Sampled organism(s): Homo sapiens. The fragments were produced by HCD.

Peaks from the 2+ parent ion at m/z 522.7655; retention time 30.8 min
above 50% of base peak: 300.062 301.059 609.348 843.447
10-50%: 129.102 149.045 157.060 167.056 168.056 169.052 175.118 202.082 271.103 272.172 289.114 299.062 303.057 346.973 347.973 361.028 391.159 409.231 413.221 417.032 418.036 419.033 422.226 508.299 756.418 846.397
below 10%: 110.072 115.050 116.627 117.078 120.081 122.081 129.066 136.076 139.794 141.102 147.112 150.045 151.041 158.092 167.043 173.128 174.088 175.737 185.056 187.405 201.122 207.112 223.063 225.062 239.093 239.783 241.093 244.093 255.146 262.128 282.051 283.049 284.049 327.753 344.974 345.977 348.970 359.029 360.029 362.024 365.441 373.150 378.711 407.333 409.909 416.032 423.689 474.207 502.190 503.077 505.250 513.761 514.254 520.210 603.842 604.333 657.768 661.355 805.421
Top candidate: SNSFTVHPR
Conf.: 0.99
Lower-ranked matches: -
Formula: C45H69N15O14
Theoretical neutral mass: 1043.5148 Da
Precursor mass error: +1.5 ppm
Share of listed intensity explained: 41%
Bonds covered: 7 of 8
From protein: Taperin (TPRN, Q4KMQ1)
Taxon: Homo sapiens
Observed mass: 1043.516 Da
Matched peaks: 175.12: y1; 272.17: y2; 409.23: y3; 508.30: y4; 609.35: y5; 756.42: y6; 378.71: y6²⁺; 843.45: y7; 422.23: y7²⁺; 202.08: b2; 289.11: b3; 158.09: y1-NH3; 255.15: y2-NH3; 413.22: y7-H2O²⁺; 185.06: b2-NH3; 271.10: b3-H2O; 174.09: a2; 513.76: precursor-H2O²⁺; 514.25: precursor-NH3²⁺; 173.13: internal TV-CO; 201.12: internal TV; 110.07: imm. H; 120.08: imm. F